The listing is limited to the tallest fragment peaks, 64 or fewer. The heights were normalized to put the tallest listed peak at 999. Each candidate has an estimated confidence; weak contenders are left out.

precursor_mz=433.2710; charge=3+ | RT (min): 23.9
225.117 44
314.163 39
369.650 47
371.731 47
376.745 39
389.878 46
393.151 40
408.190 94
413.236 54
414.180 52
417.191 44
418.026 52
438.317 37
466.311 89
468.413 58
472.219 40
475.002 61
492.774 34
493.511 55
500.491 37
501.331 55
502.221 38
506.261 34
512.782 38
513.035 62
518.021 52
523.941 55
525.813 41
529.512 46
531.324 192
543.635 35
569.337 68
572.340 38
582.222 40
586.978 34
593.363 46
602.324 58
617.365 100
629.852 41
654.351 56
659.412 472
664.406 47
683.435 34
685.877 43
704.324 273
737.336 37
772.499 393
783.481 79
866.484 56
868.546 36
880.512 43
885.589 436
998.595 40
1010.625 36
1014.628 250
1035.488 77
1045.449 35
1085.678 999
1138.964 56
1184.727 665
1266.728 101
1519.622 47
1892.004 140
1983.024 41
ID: IVAEIIKKVER
Conf.: good, 90%
Calculated monoisotopic mass: 1296.8129 Da
Error: -16.7 ppm
Cleavages seen: 7 of 10
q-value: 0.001
Measured neutral mass: 1296.791 Da
Matched peaks: 413.24 b4, 531.32 y4, 659.41 y5, 772.50 y6, 868.55 y7-NH3, 885.59 y7, 1014.63 y8, 1085.68 y9, 1184.73 y10

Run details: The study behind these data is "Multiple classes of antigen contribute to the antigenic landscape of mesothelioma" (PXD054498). The analysed material came from Homo sapiens. Recorded for this sample: material: pleural effusion cells; clinical group: epithelioid malignant pleural mesothelioma; extract: HLA class I peptides (W6/32 immunoprecipitation). Digestion enzyme: none used. These spectra were measured on Bruker Daltonics timsTOF series.